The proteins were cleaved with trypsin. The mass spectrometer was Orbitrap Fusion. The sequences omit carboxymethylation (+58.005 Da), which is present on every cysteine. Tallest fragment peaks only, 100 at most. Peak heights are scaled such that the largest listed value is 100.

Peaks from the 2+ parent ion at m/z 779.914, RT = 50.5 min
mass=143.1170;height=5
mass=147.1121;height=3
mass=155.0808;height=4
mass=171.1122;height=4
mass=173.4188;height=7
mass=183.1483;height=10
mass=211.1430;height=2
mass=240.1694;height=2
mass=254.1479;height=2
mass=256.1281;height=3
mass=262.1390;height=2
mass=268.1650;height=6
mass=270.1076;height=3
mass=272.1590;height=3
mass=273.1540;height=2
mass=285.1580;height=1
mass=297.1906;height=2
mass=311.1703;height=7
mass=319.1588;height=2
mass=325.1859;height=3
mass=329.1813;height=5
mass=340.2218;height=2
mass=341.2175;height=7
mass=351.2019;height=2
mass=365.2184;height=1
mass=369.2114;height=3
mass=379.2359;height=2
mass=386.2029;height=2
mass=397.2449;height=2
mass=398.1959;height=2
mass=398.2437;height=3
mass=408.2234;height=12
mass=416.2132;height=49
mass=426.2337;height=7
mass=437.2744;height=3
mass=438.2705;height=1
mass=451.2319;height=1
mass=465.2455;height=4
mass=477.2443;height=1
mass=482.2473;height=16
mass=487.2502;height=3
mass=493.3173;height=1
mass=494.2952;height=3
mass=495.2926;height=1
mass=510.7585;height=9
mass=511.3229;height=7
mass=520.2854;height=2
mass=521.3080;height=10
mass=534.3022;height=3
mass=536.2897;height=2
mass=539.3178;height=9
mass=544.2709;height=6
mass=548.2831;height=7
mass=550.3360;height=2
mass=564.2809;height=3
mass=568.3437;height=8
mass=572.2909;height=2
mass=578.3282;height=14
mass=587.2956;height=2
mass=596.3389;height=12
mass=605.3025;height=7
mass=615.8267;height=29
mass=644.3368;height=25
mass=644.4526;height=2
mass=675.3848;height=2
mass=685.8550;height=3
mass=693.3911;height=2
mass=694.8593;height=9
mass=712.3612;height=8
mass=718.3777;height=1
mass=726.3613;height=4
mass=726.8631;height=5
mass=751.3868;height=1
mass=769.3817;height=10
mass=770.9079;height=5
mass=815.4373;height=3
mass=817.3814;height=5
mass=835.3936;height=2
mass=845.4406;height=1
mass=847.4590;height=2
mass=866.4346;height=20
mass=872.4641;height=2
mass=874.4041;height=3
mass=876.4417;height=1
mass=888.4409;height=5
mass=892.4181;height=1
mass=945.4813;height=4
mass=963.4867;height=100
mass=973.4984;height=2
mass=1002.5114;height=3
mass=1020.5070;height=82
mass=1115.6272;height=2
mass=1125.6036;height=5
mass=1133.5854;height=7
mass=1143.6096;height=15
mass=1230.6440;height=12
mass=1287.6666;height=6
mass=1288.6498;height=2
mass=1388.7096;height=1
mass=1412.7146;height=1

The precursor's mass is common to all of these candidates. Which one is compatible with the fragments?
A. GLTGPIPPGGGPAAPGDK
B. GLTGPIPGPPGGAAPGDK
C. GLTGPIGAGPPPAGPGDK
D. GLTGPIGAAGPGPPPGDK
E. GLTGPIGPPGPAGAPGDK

GLTGPIGPPGPAGAPGDK (E). Matched b and y ion counts: 24 for A, 24 for B, 24 for C, 23 for D and 30 for E.

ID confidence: firm
Peak identities: 963.4867 y11, 1020.5070 y12, 416.2132 y4, 615.8267 y14++, 644.3368 y15++, 866.4346 y10, 482.2473 y11++, 1143.6096 b14, 578.3282 b7-H2O, 1230.6440 y14, 596.3389 b7, 408.2234 b5-H2O, 521.3080 b6-H2O, 769.3817 y9, 183.1483 int. PI-CO, 694.8593 y16++, 510.7585 y12++, 539.3178 b6, 712.3612 y8, 568.3437 a7, 426.2337 b5, 511.3229 a6, 311.1703 b4-H2O, 1133.5854 y13, 544.2709 y6, 1287.6666 y15, 268.1650 int. GPI, 1125.6036 b14-H2O, 143.1170 a2, 329.1813 b4, 770.9079 precursor-H2O++, 171.1122 b2, 155.0808 int. GP, 945.4813 y11-H2O, 325.1859 int. GPIG, 272.1590 b3, 369.2114 int. LTGP, 147.1121 y1, 685.8550 y16-H2O++, 256.1281 int. TGP, 270.1076 int. PGD, 487.2502 y5, 693.3911 b8, 211.1430 int. PI, 262.1390 y2, 254.1479 b3-H2O, 319.1588 y3, 847.4590 b10, 675.3848 b8-H2O, 1388.7096 y16, 451.2319 int. PGPAGA, 1412.7146 b17, 477.2443 int. PPGPAG, 365.2184 int. PIGP